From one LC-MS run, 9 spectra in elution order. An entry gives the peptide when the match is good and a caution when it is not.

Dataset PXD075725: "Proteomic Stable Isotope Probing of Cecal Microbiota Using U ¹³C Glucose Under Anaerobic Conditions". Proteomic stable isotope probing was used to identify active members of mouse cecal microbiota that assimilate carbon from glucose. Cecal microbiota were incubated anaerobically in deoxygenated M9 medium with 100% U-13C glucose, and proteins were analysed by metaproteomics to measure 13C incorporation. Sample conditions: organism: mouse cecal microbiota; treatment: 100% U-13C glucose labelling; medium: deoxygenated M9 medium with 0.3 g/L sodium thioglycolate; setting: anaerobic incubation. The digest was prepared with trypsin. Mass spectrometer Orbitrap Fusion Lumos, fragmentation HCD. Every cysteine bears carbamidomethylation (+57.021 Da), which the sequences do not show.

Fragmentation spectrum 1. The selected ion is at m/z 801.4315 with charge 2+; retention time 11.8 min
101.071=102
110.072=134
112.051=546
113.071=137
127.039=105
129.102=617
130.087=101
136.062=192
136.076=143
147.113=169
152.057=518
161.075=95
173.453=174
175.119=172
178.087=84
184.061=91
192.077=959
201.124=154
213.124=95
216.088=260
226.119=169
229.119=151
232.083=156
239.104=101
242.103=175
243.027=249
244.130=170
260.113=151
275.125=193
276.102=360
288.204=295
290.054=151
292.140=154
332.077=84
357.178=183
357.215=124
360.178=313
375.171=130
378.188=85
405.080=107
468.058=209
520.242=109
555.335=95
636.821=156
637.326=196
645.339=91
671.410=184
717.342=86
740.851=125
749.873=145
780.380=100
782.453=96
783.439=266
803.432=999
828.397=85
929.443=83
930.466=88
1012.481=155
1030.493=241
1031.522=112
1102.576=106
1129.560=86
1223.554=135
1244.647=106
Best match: DKIAAATSGDPEKVAK via the M+1 peak
Chance of being right: 85%
Alternative assignments: something else (confidence 15%)
Peak annotations: y(1)-H2O (129.10), y(1)-NH3 (130.09), y(1) (147.11), y(2)-NH3 (201.12), b(2)-H2O (226.12), b(2) (244.13), b(3) (357.22), y(6) (671.41), y(11) (1102.58), y(13) (1244.65)

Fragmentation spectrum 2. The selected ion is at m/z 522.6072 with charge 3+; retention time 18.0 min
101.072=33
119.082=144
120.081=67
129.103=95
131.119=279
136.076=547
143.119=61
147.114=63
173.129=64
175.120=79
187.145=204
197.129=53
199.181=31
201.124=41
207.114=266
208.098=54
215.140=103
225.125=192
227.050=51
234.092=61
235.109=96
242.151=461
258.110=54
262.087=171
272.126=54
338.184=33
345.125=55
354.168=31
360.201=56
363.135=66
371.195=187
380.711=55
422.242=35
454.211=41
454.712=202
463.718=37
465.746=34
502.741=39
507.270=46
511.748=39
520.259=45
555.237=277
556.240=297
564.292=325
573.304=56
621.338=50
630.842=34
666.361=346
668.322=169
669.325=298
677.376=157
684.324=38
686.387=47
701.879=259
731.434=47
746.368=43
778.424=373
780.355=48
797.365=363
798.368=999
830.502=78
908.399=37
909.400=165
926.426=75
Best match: YAADRPATVAQFQK
Chance of being right: 75%
Alternative assignments: something else (confidence 25%)
Peak annotations: imm Q (101.07), imm F (120.08), y(1)-H2O (129.10), imm Y (136.08), y(1) (147.11), a(2) (207.11), b(2) (235.11), y(3) (422.24), y(5) (621.34), y(11)(2+) (630.84), y(12)(2+) (666.36), y(13)(2+) (701.88)

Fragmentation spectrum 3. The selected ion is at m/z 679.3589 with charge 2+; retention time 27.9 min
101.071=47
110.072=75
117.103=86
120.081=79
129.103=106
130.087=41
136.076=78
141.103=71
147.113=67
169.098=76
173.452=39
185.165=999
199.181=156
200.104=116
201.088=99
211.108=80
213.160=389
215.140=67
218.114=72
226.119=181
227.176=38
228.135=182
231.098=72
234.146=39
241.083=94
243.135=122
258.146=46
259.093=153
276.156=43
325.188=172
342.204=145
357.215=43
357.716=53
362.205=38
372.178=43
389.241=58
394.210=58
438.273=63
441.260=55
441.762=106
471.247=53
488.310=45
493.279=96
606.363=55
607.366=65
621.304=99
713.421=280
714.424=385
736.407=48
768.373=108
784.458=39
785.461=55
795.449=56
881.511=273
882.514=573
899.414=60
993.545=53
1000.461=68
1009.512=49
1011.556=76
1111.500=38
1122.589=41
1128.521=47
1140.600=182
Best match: IIGDHTDKFIQA
Chance of being right: 30%
Alternative assignments: something else (confidence 70%)
Peak annotations: imm Q (101.07), imm H (110.07), imm F (120.08), a(2) (199.18), y(2)-H2O (200.10), y(2)-NH3 (201.09), y(2) (218.11), b(2) (227.18), y(8)-H2O(2+) (471.25), y(5) (606.36), b(9)-H2O (1009.51), b(10)-H2O (1122.59), b(10) (1140.60)

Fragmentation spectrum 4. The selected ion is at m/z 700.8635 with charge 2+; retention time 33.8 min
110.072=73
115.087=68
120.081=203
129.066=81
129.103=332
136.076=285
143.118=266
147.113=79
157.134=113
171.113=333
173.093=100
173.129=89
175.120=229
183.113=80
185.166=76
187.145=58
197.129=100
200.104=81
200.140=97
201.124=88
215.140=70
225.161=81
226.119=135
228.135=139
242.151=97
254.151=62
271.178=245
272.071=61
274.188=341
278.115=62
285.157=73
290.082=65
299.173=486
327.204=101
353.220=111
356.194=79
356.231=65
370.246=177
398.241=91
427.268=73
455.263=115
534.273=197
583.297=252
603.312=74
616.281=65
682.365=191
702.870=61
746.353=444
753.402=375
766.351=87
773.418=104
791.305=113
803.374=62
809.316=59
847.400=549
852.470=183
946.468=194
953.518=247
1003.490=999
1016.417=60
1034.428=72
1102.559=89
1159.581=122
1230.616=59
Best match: not identified

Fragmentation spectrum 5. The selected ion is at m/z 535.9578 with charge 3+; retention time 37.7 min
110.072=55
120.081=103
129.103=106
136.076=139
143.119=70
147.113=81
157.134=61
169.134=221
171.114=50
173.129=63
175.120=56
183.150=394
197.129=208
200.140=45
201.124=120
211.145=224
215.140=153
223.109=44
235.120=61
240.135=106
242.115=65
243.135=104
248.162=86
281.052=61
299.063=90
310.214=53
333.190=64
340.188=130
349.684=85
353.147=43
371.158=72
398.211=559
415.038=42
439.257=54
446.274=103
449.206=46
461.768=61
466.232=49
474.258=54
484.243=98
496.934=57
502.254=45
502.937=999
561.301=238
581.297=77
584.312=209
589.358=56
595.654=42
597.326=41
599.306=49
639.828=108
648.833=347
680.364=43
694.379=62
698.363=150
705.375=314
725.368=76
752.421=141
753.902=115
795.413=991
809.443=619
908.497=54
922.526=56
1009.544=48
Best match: no reliable match

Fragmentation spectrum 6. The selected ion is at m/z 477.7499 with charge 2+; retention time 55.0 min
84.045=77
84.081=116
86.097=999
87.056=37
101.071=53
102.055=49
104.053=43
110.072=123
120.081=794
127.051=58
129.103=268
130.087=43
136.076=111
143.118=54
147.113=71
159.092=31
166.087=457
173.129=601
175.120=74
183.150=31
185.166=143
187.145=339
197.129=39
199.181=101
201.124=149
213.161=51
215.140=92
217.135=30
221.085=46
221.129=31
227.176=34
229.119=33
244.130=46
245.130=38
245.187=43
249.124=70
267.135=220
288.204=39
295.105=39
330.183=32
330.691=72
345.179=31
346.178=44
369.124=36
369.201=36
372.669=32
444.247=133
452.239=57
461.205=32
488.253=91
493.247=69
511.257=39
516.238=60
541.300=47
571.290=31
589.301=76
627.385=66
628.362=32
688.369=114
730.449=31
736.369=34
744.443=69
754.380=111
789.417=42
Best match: SIKDPFTF
Chance of being right: 95%
Peak annotations: imm K-NH3 (84.08), imm L/I (86.10), imm F (120.08), y(1) (166.09), a(2) (173.13), b(2) (201.12), int PF-CO (217.14), int KD (244.13), int PF (245.13), y(2)-H2O (249.12), y(2) (267.14), int PFT (346.18), b(4) (444.25), int DPFT (461.21), int KDPF (488.25), y(4)-H2O (493.25), y(4) (511.26), b(5) (541.30), b(6) (688.37), y(6)-H2O (736.37), y(6) (754.38), b(7) (789.42)

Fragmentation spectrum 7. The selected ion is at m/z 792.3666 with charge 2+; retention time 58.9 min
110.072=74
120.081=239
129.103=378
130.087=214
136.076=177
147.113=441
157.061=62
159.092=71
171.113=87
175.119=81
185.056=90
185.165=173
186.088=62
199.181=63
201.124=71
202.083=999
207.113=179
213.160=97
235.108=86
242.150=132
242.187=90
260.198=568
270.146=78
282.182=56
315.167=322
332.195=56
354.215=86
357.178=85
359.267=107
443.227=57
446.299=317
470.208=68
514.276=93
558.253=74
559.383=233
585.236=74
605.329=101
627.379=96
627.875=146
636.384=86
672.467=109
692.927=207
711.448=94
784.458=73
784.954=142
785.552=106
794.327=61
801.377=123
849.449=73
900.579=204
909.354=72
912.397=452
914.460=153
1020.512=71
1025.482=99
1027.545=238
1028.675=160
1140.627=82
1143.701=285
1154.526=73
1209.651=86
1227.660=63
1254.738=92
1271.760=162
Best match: LGAGMELPMVDCYK
Chance of being right: 99%
Peak annotations: y(1)-H2O (129.10), y(1)-NH3 (130.09), imm Y (136.08), y(1) (147.11), b(2) (171.11), b(3) (242.15), y(3) (470.21), y(4) (585.24), y(7) (912.40), y(8) (1025.48), y(9) (1154.53)

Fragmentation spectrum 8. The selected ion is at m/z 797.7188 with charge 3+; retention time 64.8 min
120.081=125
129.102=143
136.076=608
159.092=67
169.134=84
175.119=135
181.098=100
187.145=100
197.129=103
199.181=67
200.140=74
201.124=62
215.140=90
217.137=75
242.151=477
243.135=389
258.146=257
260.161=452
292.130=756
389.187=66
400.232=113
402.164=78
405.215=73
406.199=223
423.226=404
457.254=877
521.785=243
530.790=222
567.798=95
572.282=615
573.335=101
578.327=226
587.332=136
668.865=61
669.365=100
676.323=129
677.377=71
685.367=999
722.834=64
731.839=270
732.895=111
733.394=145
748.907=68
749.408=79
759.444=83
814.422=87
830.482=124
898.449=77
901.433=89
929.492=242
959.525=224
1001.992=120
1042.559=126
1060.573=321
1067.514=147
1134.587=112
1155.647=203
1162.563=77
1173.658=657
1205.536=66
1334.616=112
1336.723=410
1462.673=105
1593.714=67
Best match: SGIMTTVHAYTGDQMLLDGPQR
Chance of being right: 75%
Alternative assignments: something else (confidence 25%)
Peak annotations: imm Y (136.08), y(1) (175.12), b(3) (258.15), b(4) (389.19), y(3) (400.23), int TGDQ (402.16), y(4) (457.25), y(5) (572.28), y(6) (685.37), b(14)-H2O(2+) (722.83), b(14)(2+) (731.84), b(9) (898.45), b(17)-H2O(2+) (901.43), y(8) (929.49), y(18)(2+) (1001.99), y(19)(2+) (1067.51), b(11) (1162.56), b(13) (1334.62), b(14) (1462.67), b(15) (1593.71)

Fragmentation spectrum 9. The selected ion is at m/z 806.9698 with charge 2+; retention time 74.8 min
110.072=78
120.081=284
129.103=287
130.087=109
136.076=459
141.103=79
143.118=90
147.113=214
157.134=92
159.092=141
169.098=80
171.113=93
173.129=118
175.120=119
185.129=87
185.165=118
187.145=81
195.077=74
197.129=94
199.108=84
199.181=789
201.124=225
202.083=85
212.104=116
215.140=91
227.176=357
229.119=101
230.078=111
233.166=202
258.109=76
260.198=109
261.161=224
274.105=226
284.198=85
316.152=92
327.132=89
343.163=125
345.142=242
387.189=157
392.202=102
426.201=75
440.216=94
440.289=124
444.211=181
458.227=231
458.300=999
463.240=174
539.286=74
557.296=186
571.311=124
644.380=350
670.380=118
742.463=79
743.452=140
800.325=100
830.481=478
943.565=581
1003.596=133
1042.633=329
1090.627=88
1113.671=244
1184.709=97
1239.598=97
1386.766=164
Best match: LLSDAAVISVWPTIK
Chance of being right: 99%
Peak annotations: y(1)-H2O (129.10), y(1)-NH3 (130.09), int AV-CO (143.12), y(1) (147.11), imm W (159.09), int AV (171.11), int LS-CO (173.13), int TI-CO (187.15), int TI-H2O (197.13), int PT (199.11), a(2) (199.18), int LS (201.12), int TI (215.14), b(2) (227.18), int DAA (258.11), y(2) (260.20), int SDA (274.11), int AVI (284.20), int LSD (316.15), int SDAA (345.14), int LSDA (387.19), y(4)-H2O (440.29), y(4) (458.30), b(6) (571.31), y(5) (644.38), b(7) (670.38), y(6) (743.45), y(7) (830.48), y(8) (943.57), y(9) (1042.63), y(10) (1113.67), y(11) (1184.71), y(13) (1386.77)